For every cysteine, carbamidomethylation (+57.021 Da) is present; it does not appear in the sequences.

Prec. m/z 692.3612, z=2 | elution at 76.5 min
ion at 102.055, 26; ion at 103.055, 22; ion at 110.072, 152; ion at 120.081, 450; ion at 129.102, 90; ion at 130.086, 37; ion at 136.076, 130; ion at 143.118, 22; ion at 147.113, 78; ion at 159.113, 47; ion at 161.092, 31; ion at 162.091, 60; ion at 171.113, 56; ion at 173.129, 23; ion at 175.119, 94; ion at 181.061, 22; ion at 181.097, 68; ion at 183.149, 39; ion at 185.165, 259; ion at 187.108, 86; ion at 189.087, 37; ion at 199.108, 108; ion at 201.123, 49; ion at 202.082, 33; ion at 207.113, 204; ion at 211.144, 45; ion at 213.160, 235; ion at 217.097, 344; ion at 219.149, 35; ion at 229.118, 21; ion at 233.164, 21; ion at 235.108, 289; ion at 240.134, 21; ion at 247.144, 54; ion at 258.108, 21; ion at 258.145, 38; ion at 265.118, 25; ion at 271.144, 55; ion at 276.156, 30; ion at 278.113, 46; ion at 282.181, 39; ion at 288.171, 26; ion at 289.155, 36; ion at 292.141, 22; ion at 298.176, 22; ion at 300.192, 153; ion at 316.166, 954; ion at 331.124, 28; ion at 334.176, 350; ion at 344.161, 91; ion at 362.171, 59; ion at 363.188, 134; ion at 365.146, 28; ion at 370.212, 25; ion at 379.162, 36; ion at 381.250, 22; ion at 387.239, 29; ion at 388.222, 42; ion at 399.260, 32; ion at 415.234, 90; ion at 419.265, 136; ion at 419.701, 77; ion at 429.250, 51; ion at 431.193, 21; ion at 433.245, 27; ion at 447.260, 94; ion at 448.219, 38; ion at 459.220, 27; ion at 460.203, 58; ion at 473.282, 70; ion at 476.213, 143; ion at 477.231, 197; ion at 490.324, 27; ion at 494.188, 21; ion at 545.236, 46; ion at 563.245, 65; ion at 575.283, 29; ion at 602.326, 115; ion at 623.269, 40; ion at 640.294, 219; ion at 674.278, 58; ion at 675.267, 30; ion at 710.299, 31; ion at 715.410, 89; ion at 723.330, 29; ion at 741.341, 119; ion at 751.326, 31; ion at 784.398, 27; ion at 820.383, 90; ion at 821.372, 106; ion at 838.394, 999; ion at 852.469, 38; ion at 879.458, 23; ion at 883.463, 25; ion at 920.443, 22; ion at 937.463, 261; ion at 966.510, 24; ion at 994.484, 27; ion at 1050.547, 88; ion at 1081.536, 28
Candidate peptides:
1) FSVIVPTYNSEK, 99%
Formula: C64H98N14O20
Calculated monoisotopic mass: 1382.7082 Da
Explained intensity: 79%
Backbone bonds with an ion: 10 of 11
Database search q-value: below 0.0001
Protein match: Poly(ribitol-phosphate) beta-N-acetylglucosaminyltransferase TarS (tarS, A0A0H3JPC6)
Position in protein: 4-15
Species: Staphylococcus aureus
Observed mass: 1382.708 Da
Order not shown by the fragments: F1-S2
Fragment assignments: 102.055 = E immonium, 120.081 = F immonium, 129.102 = y1-H2O, 130.086 = y1-NH3, 136.076 = Y immonium, 147.113 = y1, 159.113 = internal SV-CO, 171.113 = internal PT-CO, 181.097 = internal PT-H2O, 185.165 = internal VI-CO, 187.108 = internal SV, 199.108 = internal PT, 202.082 = internal NS, 207.113 = a2, 213.160 = internal VI, 217.097 = b2-H2O, 235.108 = b2, 258.145 = y2-H2O, 265.118 = internal TY, 276.156 = y2, 278.113 = internal YN, 282.181 = internal SVI-H2O, 298.176 = internal VPT, 300.192 = internal SVI, 316.166 = b3-H2O, 331.124 = internal NSE, 334.176 = b3, 362.171 = y6-H2O++, 363.188 = y3, 365.146 = internal YNS, 379.162 = internal TYN, 399.260 = internal SVIV, 419.265 = a4, 419.701 = y7++, 429.250 = b4-H2O, 447.260 = b4, 459.220 = y4-H2O, 460.203 = y4-NH3, 476.213 = internal PTYN, 477.231 = y4, 494.188 = internal YNSE, 563.245 = internal PTYNS, 623.269 = y5-NH3, 640.294 = y5, 723.330 = y6-H2O, 741.341 = y6, 820.383 = y7-H2O, 821.372 = y7-NH3, 838.394 = y7, 920.443 = y8-NH3, 937.463 = y8, 1050.547 = y9

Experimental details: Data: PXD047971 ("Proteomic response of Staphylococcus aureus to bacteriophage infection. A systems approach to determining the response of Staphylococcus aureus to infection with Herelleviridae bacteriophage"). organism=Staphylococcus aureus. The study asks how a phage-resistant clinical Staphylococcus aureus strain of sequence type 239 responds to infection with a Herelleviridae phage. Exponential cultures were either infected with phage vB_SauM-515A1 at MOI 10 or left uninfected for 30 min, in three biological replicates, and analysed by proteomics alongside transcriptomics. Sample conditions: strain: SA191REV (sequence type 239); material: cells; medium: LB. Digestion enzyme: trypsin. MS instrument: Q Exactive HF.